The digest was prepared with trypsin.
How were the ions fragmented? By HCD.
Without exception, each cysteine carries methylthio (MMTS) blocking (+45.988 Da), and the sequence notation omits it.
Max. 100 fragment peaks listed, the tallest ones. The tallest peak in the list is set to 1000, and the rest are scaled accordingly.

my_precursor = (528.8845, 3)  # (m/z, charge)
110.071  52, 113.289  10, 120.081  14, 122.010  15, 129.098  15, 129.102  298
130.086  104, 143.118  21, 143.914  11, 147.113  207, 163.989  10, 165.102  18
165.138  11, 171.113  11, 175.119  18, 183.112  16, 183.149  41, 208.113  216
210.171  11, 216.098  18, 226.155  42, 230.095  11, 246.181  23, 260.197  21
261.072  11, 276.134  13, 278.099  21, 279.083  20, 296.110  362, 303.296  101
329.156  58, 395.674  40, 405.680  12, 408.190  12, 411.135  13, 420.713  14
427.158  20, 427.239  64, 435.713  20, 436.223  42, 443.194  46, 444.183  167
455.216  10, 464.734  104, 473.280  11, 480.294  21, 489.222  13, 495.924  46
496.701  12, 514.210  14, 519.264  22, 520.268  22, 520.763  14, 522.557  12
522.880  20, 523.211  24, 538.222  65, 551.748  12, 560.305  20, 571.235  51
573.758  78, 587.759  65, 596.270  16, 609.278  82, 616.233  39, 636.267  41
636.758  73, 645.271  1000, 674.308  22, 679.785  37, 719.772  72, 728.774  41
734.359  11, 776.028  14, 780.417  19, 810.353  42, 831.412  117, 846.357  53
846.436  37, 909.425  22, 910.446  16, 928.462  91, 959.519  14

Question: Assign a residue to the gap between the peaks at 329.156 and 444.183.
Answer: The gap is 115.027, which matches aspartate (D), residue mass 115.027.

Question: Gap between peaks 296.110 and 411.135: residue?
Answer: The gap amounts to 115.025; the matching residue is aspartate (D) at residue mass 115.027.

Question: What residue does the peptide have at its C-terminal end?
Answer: The residue is lysine (K).

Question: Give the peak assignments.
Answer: 147.113 is y1 +K | 296.110 is y2 +C | 411.135 is y3 +D | 571.235 is y10++ | 329.156 is b3 +RGD | 444.183 is b4 +D | 616.233 is b6 +GD | 538.222 is b10++ | 587.759 is b11++ +V | 645.271 is b12++ +D | 719.772 is b13++ +C | 129.102 is y1-H2O | 130.086 is y1-NH3 | 278.099 is y2-H2O | 279.083 is y2-NH3 | 427.158 is b4-NH3 | 636.267 is b12-H2O++ | 636.758 is b12-NH3++ | 522.880 is prec-H2O+++ | 523.211 is prec-NH3+++

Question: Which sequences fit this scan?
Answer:
* RGDDGDRDSTVDCK (confidence 0.99)

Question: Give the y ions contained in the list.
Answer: y1, y2, y3 and y10.

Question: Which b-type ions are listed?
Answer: b3, b4, b6, b10, b11, b12 and b13.

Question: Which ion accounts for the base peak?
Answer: m/z 645.271 is assigned as b12++, that is, the first 12 residues (RGDDGDRDSTVD), charge 2+.

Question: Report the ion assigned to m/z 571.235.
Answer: The signal at m/z 571.235 corresponds to y10++, namely the last 10 residues (GDRDSTVDCK), charge 2+.